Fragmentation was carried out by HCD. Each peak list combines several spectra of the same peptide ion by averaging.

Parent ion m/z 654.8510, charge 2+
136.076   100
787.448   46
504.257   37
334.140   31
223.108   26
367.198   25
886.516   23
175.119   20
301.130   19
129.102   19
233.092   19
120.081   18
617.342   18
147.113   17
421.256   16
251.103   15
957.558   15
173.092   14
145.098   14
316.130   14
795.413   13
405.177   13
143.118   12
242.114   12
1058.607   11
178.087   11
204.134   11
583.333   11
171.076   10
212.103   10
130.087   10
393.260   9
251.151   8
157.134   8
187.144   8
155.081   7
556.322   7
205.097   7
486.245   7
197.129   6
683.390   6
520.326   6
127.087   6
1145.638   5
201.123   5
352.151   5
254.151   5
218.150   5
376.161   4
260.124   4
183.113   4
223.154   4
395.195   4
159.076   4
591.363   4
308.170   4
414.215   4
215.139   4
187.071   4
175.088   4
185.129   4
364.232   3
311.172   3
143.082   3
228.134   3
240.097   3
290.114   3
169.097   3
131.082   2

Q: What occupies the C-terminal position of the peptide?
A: K, lysine.

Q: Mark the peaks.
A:
147.113	y1 +K
204.134	y2 +G
367.198	y3 +Y
504.257	y4 +H
617.342	y5 +L
787.448	y7 +GL
886.516	y8 +V
957.558	y9 +A
1058.607	y10 +T
1145.638	y11 +S
251.103	b2 +YS
352.151	b3 +T
129.102	y1-H2O
130.087	y1-NH3
486.245	y4-H2O
233.092	b2-H2O
334.140	b3-H2O
405.177	b4-H2O
223.108	a2
145.098	internal TA-CO
155.081	internal TA-H2O
173.092	internal TA
223.154	internal LH-CO
228.134	internal AVG
242.114	internal STA-H2O
251.151	internal LH
260.124	internal STA
301.130	internal HY
364.232	internal LLH
414.215	internal LHY
421.256	internal GLLH
136.076	immonium Y

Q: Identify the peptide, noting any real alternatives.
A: YSTAVGLLHYGK, 99%

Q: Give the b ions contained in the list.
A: b2 and b3.

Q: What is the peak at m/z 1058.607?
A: That's y10 at m/z 1058.607, in other words the last 10 residues (TAVGLLHYGK), charge 1+.

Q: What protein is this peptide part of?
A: Cell division protein FtsA (ftsA, P0ABH0), residues 376 to 387.

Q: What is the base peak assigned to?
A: m/z 136.076: immonium Y, the immonium ion of tyrosine.